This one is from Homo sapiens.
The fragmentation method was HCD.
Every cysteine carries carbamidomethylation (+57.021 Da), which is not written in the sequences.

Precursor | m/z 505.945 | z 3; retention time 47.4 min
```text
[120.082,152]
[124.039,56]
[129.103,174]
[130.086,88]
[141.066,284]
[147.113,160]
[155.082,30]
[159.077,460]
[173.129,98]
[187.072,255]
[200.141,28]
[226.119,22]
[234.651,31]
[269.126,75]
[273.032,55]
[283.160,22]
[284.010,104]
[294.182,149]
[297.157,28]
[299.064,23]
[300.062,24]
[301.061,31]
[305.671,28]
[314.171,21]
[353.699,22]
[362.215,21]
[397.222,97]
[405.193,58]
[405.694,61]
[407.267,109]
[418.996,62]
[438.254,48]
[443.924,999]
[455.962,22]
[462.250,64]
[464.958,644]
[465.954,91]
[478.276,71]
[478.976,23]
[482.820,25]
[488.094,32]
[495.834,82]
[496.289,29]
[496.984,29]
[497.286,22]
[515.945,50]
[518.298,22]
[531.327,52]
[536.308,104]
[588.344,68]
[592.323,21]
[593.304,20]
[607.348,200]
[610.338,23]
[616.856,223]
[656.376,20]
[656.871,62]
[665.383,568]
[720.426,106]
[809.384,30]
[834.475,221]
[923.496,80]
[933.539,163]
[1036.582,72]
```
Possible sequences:
- GEPGNKVNLAELFK [firm, 99%]
Intensity explained: 65%
Cleavages seen: 12 of 13
Order not shown by the fragments: G1-E2
Annotation: y1 = 147.113; y2 = 294.182; y3 = 407.267; y4 = 536.308; y5 = 607.348; y6 = 720.426; y7 = 834.475; y8 = 933.539; y9^2+ = 531.327; y10^2+ = 588.344; y11^2+ = 616.856; y12^2+ = 665.383; y12^3+ = 443.924; b2 = 187.072; y1-H2O = 129.103; y1-NH3 = 130.086; y4-H2O = 518.298; y12-H2O^2+ = 656.376; y12-NH3^2+ = 656.871; a2 = 159.077; internal-PG = 155.082; internal-PGN = 269.126; internal-LAE = 314.171; internal-PGNK = 397.222; internal-PGNKV = 496.289; Imm-F = 120.082